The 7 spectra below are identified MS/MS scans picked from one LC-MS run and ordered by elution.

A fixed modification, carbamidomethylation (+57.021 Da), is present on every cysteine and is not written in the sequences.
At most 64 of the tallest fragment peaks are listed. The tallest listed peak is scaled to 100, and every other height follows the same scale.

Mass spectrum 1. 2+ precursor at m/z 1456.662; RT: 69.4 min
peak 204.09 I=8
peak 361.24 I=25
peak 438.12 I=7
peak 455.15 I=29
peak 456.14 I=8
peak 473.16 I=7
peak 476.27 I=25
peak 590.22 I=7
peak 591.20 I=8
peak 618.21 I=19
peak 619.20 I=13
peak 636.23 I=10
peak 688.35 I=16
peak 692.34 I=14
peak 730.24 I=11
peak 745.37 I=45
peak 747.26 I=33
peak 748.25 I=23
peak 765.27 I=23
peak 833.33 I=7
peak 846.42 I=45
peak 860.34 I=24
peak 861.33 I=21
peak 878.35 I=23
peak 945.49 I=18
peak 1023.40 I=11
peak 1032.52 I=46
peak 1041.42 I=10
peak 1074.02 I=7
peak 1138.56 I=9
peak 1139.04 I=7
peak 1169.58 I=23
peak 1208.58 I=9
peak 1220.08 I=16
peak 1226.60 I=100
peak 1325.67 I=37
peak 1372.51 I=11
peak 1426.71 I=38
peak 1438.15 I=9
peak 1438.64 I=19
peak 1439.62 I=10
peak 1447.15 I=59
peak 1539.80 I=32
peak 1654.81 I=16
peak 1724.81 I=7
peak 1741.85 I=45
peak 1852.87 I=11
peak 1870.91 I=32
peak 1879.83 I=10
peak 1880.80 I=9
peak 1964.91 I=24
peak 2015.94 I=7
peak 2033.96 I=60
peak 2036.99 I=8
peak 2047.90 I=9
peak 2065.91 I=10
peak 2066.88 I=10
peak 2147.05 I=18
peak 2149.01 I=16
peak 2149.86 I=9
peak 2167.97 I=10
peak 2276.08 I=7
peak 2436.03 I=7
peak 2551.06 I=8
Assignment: EGGNDYEIYESDLTVGHSVTGPDDTLK with an M+1 precursor - 0.99
Order not fixed by the main ion series: E1-D5, P22-D23, T25-K27
Peak assignments: {"y3": 361.24, "y4": 476.27, "y6": 688.35, "y7": 745.37, "y8": 846.42, "y9": 945.49, "y10": 1032.52, "y11": 1169.58, "y12": 1226.60, "y13": 1325.67, "y14": 1426.71, "y15": 1539.80, "y16": 1654.81, "y17": 1741.85, "y18": 1870.91, "y19": 2033.96, "y20": 2147.05, "y20^2": 1074.02, "y21": 2276.08, "y22^2": 1220.08, "b5": 473.16, "b6": 636.23, "b7": 765.27, "b8": 878.35, "b9": 1041.42, "b12": 1372.51, "b19": 2065.91, "b23": 2436.03, "b24": 2551.06, "y12-H2O": 1208.58, "y18-H2O": 1852.87, "y19-H2O": 2015.94, "b5-H2O": 455.15, "b6-H2O": 618.21, "b6-NH3": 619.20, "b7-H2O": 747.26, "b7-NH3": 748.25, "b8-H2O": 860.34, "b8-NH3": 861.33, "b9-H2O": 1023.40, "b19-H2O": 2047.90, "precursor-H2O^2": 1447.15}

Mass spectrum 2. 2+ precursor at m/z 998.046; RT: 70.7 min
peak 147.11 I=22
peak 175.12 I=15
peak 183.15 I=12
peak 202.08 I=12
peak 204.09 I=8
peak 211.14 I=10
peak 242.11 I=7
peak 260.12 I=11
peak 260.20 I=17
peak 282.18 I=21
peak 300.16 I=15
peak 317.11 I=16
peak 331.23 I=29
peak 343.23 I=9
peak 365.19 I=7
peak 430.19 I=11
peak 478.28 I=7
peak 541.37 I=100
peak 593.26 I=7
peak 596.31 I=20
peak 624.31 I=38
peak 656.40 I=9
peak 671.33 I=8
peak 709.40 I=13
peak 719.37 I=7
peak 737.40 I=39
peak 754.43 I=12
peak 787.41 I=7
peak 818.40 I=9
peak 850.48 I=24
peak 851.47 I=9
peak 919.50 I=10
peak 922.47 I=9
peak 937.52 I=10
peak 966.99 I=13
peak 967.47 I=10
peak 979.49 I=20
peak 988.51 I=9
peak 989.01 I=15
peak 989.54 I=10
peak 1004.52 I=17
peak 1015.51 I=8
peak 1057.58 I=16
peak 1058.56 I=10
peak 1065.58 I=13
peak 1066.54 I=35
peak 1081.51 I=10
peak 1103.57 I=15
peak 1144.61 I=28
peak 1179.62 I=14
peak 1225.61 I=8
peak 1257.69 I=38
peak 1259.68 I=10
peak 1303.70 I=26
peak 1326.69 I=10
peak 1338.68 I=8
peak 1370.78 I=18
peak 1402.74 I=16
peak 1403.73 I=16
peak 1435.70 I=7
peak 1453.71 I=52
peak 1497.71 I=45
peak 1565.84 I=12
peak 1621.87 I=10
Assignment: SATIGGHILSGACIDPIALK with an M+1 precursor - 0.99
Order not fixed by the main ion series: S1-T3, G11-A12, P16-I17
Peak assignments: {"y1": 147.11, "y2": 260.20, "y3": 331.23, "y5": 541.37, "y6": 656.40, "y10": 1057.58, "y11": 1144.61, "y12": 1257.69, "y13": 1370.78, "y14^2": 754.43, "y16": 1621.87, "b3": 260.12, "b7": 624.31, "b8": 737.40, "b9": 850.48, "b10": 937.52, "b12": 1065.58, "b13": 1225.61, "b14": 1338.68, "b15": 1453.71, "b3-H2O": 242.11, "b10-H2O": 919.50, "b15-H2O": 1435.70, "a7": 596.31, "a8": 709.40, "internal-PI-CO": 183.15, "internal-PI": 211.14, "internal-PIA": 282.18, "internal-IGGH": 365.19}

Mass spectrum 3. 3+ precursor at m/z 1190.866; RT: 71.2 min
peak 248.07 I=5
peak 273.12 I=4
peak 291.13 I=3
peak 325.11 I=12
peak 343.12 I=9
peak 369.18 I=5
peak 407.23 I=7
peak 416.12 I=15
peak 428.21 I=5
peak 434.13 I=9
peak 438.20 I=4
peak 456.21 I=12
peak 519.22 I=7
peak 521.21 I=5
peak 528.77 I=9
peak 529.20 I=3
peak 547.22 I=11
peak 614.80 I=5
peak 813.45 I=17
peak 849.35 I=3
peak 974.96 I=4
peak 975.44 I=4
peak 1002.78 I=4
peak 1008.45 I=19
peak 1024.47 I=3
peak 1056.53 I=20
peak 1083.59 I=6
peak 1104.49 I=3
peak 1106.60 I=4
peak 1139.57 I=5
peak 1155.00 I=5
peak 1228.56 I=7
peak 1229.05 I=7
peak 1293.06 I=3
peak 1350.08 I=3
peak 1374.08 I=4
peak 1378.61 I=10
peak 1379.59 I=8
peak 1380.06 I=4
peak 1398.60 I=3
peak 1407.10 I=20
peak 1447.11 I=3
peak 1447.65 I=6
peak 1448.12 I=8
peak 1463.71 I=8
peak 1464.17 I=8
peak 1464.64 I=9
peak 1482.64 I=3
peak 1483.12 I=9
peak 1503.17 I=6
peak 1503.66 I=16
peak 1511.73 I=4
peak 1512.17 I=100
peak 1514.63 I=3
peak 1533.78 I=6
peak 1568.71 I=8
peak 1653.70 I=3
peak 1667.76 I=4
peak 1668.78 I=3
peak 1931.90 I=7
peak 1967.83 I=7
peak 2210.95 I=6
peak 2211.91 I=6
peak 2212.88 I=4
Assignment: DASCLPLGGNEFTCVCNEGFIGDGADCRPRPK with an M+1 precursor - 0.90
Order not fixed by the main ion series: D1-C4, P6-L7, E11-F12, C16-I21, G22-D23, G24-D26, C27-K32
Peak assignments: {"y6": 813.45, "y6^2": 407.23, "y9": 1056.53, "y9^2": 528.77, "y11": 1228.56, "y11^2": 614.80, "y17^2": 974.96, "y18^2": 1024.47, "y19^2": 1104.49, "y20^2": 1155.00, "y22^2": 1293.06, "y23^2": 1350.08, "y24^2": 1378.61, "y25^2": 1407.10, "y27^2": 1512.17, "y28^2": 1568.71, "b4": 434.13, "b5": 547.22, "y25-NH3^2": 1398.60, "y27-H2O^2": 1503.17, "y27-NH3^2": 1503.66, "b4-H2O": 416.12, "b5-H2O": 529.20, "b20-NH3": 2211.91, "a5": 519.22, "internal-SC": 248.07}

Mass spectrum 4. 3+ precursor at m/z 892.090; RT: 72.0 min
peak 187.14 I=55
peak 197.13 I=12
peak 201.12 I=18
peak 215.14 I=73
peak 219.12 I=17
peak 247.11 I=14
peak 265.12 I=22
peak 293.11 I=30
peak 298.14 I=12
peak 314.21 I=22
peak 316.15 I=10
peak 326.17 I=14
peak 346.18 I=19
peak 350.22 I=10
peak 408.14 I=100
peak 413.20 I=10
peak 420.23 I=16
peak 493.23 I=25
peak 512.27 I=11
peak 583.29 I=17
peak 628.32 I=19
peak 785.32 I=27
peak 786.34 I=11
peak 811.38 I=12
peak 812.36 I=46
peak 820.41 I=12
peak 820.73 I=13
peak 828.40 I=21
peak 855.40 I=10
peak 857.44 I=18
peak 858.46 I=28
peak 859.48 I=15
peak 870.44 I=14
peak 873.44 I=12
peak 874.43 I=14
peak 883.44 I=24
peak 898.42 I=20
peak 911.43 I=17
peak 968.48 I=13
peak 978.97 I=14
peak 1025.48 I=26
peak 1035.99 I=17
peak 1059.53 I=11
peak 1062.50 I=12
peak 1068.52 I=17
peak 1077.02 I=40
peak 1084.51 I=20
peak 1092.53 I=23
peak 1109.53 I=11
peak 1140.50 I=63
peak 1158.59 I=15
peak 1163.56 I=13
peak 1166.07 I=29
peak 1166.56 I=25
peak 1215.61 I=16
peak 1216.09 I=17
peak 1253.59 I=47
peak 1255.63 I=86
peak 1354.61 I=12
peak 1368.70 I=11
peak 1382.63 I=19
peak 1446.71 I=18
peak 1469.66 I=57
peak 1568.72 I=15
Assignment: YEDIPVEASGEDIPPHISSFDEVK with an M+1 precursor - 0.90
Order not fixed by the main ion series: Y1-E2, P5-V6, E7-D12, P15-I17, S18-F20, D21-K24
Peak assignments: {"y7": 811.38, "y10": 1158.59, "y11": 1255.63, "y11^2": 628.32, "y12": 1368.70, "y18^2": 978.97, "y20^2": 1077.02, "b2": 293.11, "b3": 408.14, "b20^2": 1092.53, "y20-NH3^2": 1068.52, "a2": 265.12, "internal-DIP": 326.17}

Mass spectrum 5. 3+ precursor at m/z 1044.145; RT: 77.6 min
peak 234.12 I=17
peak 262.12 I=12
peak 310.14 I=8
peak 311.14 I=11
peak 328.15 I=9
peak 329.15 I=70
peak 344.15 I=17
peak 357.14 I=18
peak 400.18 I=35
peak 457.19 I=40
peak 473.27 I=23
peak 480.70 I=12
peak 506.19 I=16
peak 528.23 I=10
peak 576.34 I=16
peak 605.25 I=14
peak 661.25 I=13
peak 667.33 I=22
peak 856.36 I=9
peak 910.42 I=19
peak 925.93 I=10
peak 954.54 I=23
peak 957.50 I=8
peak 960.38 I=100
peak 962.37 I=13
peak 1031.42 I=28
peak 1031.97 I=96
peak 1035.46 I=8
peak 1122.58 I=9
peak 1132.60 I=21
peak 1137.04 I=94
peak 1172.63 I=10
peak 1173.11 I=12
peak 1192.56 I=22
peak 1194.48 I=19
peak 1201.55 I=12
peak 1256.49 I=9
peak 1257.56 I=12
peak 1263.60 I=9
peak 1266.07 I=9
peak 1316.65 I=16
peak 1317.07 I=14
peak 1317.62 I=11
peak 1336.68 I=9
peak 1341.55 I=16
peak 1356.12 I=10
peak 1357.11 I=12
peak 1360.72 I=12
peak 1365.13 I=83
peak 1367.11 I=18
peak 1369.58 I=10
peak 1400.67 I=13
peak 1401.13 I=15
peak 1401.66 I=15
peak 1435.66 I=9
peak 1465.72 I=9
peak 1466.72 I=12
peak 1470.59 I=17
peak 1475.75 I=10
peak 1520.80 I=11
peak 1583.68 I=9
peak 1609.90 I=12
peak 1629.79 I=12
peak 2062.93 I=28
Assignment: AEQAPTEEPIPDEMDDIDAVRDDLQSTK with an M+2 precursor - 0.90
Order not fixed by the main ion series: A1-Q3, P5-T6, P9-I10, P11-D12, E13-D15, I17-D18, A19-D23, L24-K28
Peak assignments: {"y5": 576.34, "y10": 1132.60, "y12": 1360.72, "y13": 1475.75, "y16^2": 925.93, "y18": 2062.93, "y18^2": 1031.97, "y20^2": 1137.04, "y21^2": 1201.55, "y22^2": 1266.07, "y24^2": 1365.13, "y25^2": 1400.67, "b3": 329.15, "b4": 400.18, "b8": 856.36, "y21-H2O^2": 1192.56, "y22-NH3^2": 1257.56, "y24-H2O^2": 1356.12, "b3-H2O": 311.14, "internal-PTE-H2O": 310.14, "internal-PTE": 328.15, "internal-DDI": 344.15, "internal-PTEE": 457.19, "internal-PTEEPI": 667.33}

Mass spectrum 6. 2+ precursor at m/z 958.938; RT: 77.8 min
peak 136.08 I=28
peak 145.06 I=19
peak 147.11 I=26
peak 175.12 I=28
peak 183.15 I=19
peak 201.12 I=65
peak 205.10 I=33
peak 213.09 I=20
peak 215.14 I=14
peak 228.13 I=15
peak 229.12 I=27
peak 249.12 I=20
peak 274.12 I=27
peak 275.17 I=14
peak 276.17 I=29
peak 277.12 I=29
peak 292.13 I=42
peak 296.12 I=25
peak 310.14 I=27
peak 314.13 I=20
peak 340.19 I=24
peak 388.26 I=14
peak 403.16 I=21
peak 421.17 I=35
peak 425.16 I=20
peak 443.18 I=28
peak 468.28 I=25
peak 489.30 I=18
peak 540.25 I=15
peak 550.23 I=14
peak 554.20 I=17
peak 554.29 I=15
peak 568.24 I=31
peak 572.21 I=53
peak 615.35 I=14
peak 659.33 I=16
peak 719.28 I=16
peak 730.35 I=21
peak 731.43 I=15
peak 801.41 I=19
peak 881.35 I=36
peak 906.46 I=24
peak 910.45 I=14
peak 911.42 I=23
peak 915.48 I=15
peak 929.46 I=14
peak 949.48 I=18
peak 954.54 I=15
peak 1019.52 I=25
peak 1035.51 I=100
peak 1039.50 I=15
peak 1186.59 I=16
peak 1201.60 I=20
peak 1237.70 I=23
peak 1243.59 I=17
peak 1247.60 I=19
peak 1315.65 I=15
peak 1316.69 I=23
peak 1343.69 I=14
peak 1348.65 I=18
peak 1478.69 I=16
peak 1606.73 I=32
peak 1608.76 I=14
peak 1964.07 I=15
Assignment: GSFEFKPIEPDTEEFGS with an M+1 precursor - 0.99
Order not fixed by the main ion series: G1-S2, K6-I8, P10-D11, F15-S17
Peak assignments: {"y3": 310.14, "y8": 881.35, "b2": 145.06, "b3": 292.13, "b4": 421.17, "b5": 568.24, "b8": 906.46, "b9": 1035.51, "b11": 1247.60, "b12": 1348.65, "b14": 1606.73, "b3-H2O": 274.12, "b4-H2O": 403.16, "b5-H2O": 550.23, "a5": 540.25, "internal-PDT-H2O": 296.12, "internal-PDT": 314.13, "internal-PIE": 340.19, "internal-EPDT": 443.18, "internal-KPIE": 468.28}

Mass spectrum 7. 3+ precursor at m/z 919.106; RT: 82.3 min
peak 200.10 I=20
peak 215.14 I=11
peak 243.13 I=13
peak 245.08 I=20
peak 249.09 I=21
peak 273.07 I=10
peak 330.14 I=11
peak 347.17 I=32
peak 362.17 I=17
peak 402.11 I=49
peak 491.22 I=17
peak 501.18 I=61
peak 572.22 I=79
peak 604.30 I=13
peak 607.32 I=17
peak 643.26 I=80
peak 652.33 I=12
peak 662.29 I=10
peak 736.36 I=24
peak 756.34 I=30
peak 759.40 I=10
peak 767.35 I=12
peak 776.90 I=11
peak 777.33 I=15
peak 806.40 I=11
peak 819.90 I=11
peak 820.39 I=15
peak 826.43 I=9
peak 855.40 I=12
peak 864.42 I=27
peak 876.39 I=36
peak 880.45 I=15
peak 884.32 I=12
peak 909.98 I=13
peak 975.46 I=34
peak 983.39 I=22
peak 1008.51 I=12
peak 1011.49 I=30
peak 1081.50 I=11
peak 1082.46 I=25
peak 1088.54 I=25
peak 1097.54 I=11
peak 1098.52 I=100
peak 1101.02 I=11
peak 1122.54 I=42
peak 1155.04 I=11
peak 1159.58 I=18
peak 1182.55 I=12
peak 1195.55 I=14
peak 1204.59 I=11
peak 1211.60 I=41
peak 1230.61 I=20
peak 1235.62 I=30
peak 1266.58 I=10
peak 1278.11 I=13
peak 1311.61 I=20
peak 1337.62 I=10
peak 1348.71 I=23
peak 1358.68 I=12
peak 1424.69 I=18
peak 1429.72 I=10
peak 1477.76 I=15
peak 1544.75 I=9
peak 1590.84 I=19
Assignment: QAFVDYDKDKDAFISFQEFLGDR with an M+1 precursor - 0.98
Order not fixed by the main ion series: Q1-A2, Y6-D9, F19-L20, G21-R23
Peak assignments: {"y5": 607.32, "y6": 736.36, "y7": 864.42, "y8": 1011.49, "y9": 1098.52, "y10": 1211.60, "y11": 1358.68, "y12": 1429.72, "y13": 1544.75, "y18^2": 1097.54, "y19^2": 1155.04, "y21^2": 1278.11, "b2": 200.10, "b3": 347.17, "b9": 1082.46, "b20^2": 1204.59, "y9-NH3": 1081.50, "y18-H2O^2": 1088.54, "b3-NH3": 330.14, "b14-H2O^2": 819.90, "b14-NH3^2": 820.39, "b20-H2O^2": 1195.55, "internal-FVD": 362.17}

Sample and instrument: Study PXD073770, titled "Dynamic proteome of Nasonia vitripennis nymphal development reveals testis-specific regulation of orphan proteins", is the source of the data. The sample material stems from Nasonia vitripennis. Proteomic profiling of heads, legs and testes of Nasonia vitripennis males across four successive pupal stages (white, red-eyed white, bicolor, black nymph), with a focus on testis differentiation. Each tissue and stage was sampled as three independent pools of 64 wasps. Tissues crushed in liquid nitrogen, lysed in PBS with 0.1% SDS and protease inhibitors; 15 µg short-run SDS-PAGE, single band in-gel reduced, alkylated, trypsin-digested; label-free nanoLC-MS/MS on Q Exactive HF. Cleavage enzyme: trypsin. Instrument for these spectra: Q Exactive HF.